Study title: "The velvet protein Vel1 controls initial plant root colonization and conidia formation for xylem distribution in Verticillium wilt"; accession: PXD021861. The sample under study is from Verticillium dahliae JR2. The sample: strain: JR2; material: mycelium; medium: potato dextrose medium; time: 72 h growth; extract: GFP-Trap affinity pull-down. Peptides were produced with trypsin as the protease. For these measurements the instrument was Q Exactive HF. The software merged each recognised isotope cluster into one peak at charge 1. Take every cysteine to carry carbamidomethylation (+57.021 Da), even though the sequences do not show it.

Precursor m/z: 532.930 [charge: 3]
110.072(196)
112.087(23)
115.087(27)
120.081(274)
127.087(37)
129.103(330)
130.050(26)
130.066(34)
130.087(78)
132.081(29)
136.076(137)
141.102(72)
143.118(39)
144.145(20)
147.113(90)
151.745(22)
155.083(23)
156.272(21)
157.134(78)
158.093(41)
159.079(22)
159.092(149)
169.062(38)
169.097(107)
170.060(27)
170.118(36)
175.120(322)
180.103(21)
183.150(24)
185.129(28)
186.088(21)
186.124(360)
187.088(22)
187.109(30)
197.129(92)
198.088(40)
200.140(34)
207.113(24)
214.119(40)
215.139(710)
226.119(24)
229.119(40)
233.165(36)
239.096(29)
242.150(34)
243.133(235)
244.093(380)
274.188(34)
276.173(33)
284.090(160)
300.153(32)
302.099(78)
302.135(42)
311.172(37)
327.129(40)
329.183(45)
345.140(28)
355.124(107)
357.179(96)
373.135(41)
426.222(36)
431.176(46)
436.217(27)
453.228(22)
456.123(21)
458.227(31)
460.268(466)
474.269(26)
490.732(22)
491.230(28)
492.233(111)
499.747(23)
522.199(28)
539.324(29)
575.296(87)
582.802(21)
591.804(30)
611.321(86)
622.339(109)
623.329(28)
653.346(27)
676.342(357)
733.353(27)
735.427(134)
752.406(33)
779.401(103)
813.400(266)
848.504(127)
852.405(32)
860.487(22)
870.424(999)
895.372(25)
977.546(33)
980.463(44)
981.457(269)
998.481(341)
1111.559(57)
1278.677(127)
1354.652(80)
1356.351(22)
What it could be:
#1 LEGDALQGHTDWVR | 99%
Chemical formula: C69H105N21O23; Theoretical neutral mass: 1595.7692 Da; Bonds covered: 12 of 13; Source protein: Protein transport protein SEC13 (BJF96_g3042, A0A2J8EPU7); Observed mass: 1595.768 Da; Stretches of unproven order: L1-E2
What each peak is: 870.424 = y7 | 215.139 = a2 | 460.268 = y3 | 244.093 = int. GDA | 676.342 = y5 | 998.481 = y8 | 175.120 = y1 | 981.457 = y8-NH3 | 813.400 = y6 | 243.133 = b2 | 110.072 = imm H | 284.090 = int. EGD-H2O | 159.092 = imm W | 357.179 = int. GDAL | 575.296 = y4 | 1354.652 = y12 | 157.134 = int. AL-CO | 302.099 = int. EGD | 1111.559 = y9 | 980.463 = y8-H2O | 158.093 = y1-NH3 | 373.135 = int. EGDA | 242.150 = int. LQ | 274.188 = y2 | 300.153 = b3 | 852.405 = y7-H2O | 591.804 = y10^2 | 491.230 = y8-NH3^2 | 185.129 = int. AL | 733.353 = y13-H2O^2 | 112.087 = imm R-NH3 | 499.747 = y8^2 | 490.732 = y8-H2O^2 | 582.802 = y10-H2O^2 | 186.088 = int. QG